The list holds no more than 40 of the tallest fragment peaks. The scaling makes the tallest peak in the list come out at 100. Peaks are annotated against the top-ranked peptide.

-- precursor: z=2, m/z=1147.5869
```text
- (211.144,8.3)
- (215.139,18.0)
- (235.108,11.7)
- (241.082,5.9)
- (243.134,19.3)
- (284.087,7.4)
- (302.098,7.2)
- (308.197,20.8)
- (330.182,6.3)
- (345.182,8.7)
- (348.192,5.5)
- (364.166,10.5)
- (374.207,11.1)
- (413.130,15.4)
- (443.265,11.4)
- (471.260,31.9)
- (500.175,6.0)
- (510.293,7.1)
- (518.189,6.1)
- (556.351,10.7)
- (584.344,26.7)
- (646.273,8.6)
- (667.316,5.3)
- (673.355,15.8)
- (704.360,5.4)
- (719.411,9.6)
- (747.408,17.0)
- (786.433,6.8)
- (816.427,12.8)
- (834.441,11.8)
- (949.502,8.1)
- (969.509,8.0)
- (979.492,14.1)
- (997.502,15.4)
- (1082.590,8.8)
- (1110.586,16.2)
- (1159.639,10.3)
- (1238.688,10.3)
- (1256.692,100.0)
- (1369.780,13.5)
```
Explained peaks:
  510.293 y(4)
  673.355 y(5)
  786.433 y(6)
  949.502 y(7)
  1159.639 y(9)
  1256.692 y(10)
  1369.780 y(11)
  243.134 b(2)
  1238.688 y(10)-H2O
  215.139 a(2)
  284.087 internal EGD-H2O
  302.098 internal EGD
  308.197 internal LPP
  330.182 internal SFL-H2O
  348.192 internal SFL
  374.207 internal PLY
  471.260 internal PPLY
  584.344 internal PPLYI
  747.408 internal PPLYIY
Best candidate: LEEGDFSFLPPLYIYSYLK
Estimated probability: 90%
Other contenders: none found
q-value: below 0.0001 | Protein: HTH cro/C1-type domain-containing protein (CT1997, Q8KB01) | Location: 46-64 | Organism: Chlorobaculum tepidum | Precursor neutral mass: 2293.159 Da

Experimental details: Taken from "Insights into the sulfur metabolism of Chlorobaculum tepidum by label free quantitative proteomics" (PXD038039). Sampled organism(s): Chlorobaculum tepidum TLS. Sample conditions: material: whole cell lysate; time: 40 hours post incubation. Proteins were digested with trypsin. Ion dissociation was performed by HCD.